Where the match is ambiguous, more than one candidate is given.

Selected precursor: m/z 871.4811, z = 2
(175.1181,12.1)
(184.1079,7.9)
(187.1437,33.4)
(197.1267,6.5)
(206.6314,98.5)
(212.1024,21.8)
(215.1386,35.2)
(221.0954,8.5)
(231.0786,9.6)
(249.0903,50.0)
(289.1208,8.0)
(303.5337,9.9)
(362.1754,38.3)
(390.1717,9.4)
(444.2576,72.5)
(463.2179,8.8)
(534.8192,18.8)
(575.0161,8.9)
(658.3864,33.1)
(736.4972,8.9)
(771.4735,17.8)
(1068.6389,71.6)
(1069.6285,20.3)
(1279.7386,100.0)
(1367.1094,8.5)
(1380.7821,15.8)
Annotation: 175.1181: y1 +R | 444.2576: y4 +PAT | 658.3864: y6 +TL | 771.4735: y7 +I | 1068.6389: y10 +PVT | 534.8192: y10^2 | 1279.7386: y12 +PN | 1380.7821: y13 +T | 215.1386: b2 +TI | 362.1754: b3 +M(ox) | 463.2179: b4 +T | 197.1267: b2-H2O | 187.1437: a2 | 184.1079: int. PN-CO | 212.1024: int. PN | 221.0954: int. M(ox)T-CO | 231.0786: int. M(ox)T-H2O | 249.0903: int. M(ox)T
Best match: TIM(ox)TPNPVTITLPATR (prob. 0.99)
Modified residues: oxidation on M3
Bond coverage: 8 of 15
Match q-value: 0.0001
From protein: CBS domain-containing protein (PFDSM3638_09190, A0A5C0XRM8)
Residues the ladder does not order: T1-I2, P5-N6, P7-T9, T11-L12, P13-T15

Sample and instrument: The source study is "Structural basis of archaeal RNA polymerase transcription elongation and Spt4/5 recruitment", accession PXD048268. Organism(s): Pyrococcus furiosus. The sample was digested using trypsin. The measurements were made on Q Exactive HF.